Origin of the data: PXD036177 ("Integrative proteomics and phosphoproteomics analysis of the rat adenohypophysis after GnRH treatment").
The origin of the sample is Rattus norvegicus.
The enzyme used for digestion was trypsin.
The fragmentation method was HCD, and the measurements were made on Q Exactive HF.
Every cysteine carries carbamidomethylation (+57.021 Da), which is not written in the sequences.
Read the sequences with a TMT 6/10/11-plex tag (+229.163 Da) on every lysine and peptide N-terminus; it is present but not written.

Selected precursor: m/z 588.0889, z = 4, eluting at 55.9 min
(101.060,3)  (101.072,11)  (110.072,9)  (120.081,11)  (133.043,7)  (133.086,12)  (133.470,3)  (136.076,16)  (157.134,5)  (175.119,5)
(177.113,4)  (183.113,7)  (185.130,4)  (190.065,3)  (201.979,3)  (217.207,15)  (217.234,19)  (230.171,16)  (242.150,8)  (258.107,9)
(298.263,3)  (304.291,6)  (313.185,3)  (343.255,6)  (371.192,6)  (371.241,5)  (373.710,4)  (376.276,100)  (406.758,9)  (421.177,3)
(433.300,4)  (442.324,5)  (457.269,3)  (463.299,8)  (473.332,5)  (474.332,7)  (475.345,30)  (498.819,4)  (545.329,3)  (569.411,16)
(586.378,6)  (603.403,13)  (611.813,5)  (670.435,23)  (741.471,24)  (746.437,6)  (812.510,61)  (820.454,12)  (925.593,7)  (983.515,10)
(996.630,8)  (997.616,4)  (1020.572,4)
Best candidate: LVLDAALALQEYGCQVK (prob. 0.99)
Mods: only the fixed ones
Molecular formula: C100[13C]8H179N23[15N]2O30S
Theoretical neutral mass: 2348.3179 Da
Precursor error: +3.6 ppm
Cleavages seen: 12 of 16
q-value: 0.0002
Protein: Alpha-1,3/1,6-mannosyltransferase ALG2 (Alg2, A6KJG8)
Species: Rattus norvegicus
Measured neutral mass: 2348.326 Da
Fragment ions:
| m/z | ion |
|---|---|
| 101.072 | immonium Q |
| 133.043 | immonium C(cam) |
| 136.076 | immonium Y |
| 157.134 | AL-CO internal |
| 185.130 | AL internal |
| 230.171 | tag ion |
| 242.150 | LQ internal |
| 258.107 | QE internal |
| 313.185 | ALQ internal |
| 343.255 | b1 |
| 371.192 | LQE internal |
| 373.710 | y4-NH3++ |
| 376.276 | y1 |
| 442.324 | b2 |
| 475.345 | y2 |
| 586.378 | y3-NH3 |
| 603.403 | y3 |
| 611.813 | y8-H2O++ |
| 670.435 | b4 |
| 741.471 | b5 |
| 812.510 | b6 |
| 820.454 | y5 |
| 925.593 | b7 |
| 983.515 | y6 |
| 996.630 | b8 |